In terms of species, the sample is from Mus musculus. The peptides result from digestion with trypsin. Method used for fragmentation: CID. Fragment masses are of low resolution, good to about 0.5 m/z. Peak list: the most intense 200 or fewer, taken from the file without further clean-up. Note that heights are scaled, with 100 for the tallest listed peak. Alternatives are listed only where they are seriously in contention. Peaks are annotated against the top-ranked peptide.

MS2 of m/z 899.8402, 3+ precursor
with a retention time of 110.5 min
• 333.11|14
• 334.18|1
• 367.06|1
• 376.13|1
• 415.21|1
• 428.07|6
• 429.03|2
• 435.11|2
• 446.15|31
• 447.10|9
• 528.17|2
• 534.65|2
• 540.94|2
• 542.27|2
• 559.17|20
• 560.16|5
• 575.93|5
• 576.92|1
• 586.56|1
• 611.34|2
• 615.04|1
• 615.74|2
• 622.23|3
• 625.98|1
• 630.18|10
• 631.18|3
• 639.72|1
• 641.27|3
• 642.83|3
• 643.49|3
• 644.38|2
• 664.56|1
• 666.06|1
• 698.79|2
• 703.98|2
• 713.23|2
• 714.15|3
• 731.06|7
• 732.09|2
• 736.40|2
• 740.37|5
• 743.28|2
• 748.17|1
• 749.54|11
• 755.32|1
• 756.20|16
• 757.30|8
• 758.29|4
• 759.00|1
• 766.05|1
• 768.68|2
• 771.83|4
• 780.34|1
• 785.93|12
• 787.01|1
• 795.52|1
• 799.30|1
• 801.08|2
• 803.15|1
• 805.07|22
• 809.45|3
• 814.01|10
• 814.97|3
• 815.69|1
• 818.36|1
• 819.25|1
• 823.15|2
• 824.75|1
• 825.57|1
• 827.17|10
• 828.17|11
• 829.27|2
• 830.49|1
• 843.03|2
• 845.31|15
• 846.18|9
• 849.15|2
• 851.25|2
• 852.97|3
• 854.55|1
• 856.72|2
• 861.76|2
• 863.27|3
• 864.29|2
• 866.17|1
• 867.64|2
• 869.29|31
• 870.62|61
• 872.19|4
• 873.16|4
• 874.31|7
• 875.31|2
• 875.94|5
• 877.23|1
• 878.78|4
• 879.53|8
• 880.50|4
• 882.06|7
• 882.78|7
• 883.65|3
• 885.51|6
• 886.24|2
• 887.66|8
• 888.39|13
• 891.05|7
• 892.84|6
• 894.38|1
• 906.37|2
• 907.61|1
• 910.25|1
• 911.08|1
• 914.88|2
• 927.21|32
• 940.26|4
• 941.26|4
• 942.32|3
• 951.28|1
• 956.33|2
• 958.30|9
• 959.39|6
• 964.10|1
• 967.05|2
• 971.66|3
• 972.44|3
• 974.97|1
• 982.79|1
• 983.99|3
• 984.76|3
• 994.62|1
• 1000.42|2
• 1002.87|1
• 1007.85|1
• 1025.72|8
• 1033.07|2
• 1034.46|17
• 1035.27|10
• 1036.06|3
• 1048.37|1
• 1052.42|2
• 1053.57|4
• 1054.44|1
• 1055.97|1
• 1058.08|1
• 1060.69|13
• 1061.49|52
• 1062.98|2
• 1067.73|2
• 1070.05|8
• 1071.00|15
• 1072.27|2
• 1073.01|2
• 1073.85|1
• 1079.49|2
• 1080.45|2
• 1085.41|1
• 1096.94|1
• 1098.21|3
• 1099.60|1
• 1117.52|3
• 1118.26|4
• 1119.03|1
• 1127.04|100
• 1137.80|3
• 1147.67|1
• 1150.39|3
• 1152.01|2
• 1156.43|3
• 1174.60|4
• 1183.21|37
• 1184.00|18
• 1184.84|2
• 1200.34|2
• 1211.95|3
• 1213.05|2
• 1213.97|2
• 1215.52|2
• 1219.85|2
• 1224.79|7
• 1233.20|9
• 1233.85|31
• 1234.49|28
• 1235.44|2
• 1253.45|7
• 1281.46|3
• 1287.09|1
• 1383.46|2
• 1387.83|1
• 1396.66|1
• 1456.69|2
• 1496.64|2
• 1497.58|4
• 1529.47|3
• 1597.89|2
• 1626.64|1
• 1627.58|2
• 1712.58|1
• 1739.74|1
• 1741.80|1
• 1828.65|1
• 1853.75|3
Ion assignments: y3 +TGR at 333.11, y4 +L at 446.15, y5 +I at 559.17, y6 +A at 630.18, y8 +NT at 845.31, y9 +I at 958.30, y17²⁺ at 914.88, b5 at 756.20, b6 +L at 869.29, b8 +PL at 1079.49, b12 at 1497.58, b12²⁺ at 749.54, b13²⁺ +E at 814.01, b14²⁺ +I at 870.62, b15²⁺ +I at 927.21, b16²⁺ +N at 983.99, b17²⁺ +T at 1034.46, b18²⁺ +A at 1070.05, b19²⁺ +I at 1127.04, b20²⁺ +L at 1183.21, b21²⁺ +T at 1233.85, y4-H2O at 428.07, y10-H2O at 1053.57, b8-H2O or b18-H2O²⁺ at 1061.49, y4 iso1 at 447.10, y5 iso1 at 560.16, y6 iso1 at 631.18, b5 iso1 at 757.30, y8 iso1 at 846.18, y9 iso1 at 959.39, y10-H2O iso1 at 1054.44
Top candidate: [TMT6plex]-DVQAILPLAMDTEIINTAILTGR
Assignment confidence: 0.99
Mods: a TMT 6/10/11-plex tag on the N-terminus | Theoretical neutral mass: 2696.4985 Da | Matched intensity: 51% | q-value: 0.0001 | From protein: Transmembrane protein 132E (Tmem132e, Q6IEE6) | Residues: 439-461 | Taxon: Mus musculus